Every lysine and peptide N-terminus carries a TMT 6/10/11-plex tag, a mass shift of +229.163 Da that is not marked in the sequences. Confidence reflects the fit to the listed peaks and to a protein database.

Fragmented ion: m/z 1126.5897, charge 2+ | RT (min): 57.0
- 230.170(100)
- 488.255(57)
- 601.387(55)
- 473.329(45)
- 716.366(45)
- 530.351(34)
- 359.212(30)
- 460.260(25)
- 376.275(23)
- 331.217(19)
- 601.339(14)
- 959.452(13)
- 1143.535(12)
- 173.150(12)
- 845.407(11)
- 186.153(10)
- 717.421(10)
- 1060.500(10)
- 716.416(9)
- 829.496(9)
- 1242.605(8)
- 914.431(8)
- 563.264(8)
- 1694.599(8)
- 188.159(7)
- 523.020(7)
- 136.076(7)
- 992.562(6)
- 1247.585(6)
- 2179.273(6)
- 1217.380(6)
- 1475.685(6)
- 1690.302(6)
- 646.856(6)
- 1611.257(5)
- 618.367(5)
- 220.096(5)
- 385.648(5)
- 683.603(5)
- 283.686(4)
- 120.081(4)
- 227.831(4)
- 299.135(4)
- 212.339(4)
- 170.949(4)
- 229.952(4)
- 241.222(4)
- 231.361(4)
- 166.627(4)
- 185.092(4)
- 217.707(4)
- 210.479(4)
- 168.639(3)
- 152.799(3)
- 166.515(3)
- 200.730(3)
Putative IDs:
- EEIDENTTVYIDAGPK | 99%
Modifications: only the fixed ones | Precursor mass error: +1.0 ppm | Matched intensity: 73% | Bonds covered: 14 of 15 | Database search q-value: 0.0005 | Measured neutral mass: 2251.165 Da
Interpreted peaks:
136.076: Y immonium
230.170: cleaved tag
331.217: a1
359.212: b1
376.275: y1
460.260: a2
473.329: y2
488.255: b2
530.351: y3
601.339: b3
601.387: y4
716.366: b4
716.416: y5
829.496: y6
845.407: b5
959.452: b6
992.562: y7
1060.500: b7
1143.535: b8-H2O
1242.605: b9-H2O

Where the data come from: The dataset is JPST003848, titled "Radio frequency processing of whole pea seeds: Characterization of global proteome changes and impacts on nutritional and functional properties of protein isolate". Sample source (organism): Lathyrus oleraceus subsp. oleraceus. Recorded for this sample: material: seed protein isolate. Protease used: trypsin. Instrument used: Q Exactive. Fragmentation used: HCD.